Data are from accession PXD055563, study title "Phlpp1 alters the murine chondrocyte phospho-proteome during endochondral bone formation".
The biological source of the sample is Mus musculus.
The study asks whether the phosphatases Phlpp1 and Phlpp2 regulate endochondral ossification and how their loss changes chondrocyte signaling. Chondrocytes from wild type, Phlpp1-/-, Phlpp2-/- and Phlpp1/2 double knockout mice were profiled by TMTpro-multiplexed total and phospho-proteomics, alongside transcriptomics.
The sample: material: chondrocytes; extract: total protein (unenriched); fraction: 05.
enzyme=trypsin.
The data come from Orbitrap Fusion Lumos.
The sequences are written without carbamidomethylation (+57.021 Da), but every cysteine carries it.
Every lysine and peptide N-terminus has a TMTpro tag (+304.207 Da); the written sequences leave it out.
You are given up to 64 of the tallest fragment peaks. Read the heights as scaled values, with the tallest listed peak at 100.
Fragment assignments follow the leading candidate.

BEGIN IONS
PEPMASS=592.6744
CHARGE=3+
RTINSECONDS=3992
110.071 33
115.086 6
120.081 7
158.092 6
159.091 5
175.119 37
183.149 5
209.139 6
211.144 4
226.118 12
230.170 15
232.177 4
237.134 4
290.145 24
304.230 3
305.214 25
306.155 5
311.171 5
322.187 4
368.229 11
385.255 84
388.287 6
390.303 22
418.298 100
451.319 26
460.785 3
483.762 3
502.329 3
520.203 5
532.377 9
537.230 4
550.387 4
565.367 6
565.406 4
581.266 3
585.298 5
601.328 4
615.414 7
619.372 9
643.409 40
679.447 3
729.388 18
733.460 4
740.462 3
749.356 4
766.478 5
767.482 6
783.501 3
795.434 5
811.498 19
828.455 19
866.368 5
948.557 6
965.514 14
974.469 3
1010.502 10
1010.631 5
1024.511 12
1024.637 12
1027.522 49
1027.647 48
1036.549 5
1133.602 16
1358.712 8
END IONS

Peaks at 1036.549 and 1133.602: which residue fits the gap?
The observed gap, 97.053, agrees with the residue mass of proline (P), 97.053.

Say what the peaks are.
y1 at 175.119; y3 at 385.255; y5 at 601.328; y6 at 729.388; y7 at 828.455; y8 at 965.514; y9 at 1036.549; y10 at 1133.602; y12 at 1358.712; b1 at 418.298; b3 at 643.409; b4 at 740.462; b5 at 811.498; b6 at 948.557; y1-NH3 at 158.092; y3-NH3 at 368.229; a1 at 390.303; a3 at 615.414; a5 at 783.501; int PL-CO at 183.149; int HV-CO at 209.139; int PL at 211.144; int PQ at 226.118; int HV at 237.134; int PAH at 306.155; Imm-H at 110.071; cleaved tag at 305.214

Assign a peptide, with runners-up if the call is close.
LPQPAHVQTDPLR
Chance of being right: 0.99

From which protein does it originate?
TLC domain-containing protein 1 (Tlcd1, Q99JT6), residues 29 to 41.

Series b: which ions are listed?
b1, b3, b4, b5 and b6.

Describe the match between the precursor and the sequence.
The calculated m/z comes out at 592.6744, for an error of 0.0 ppm.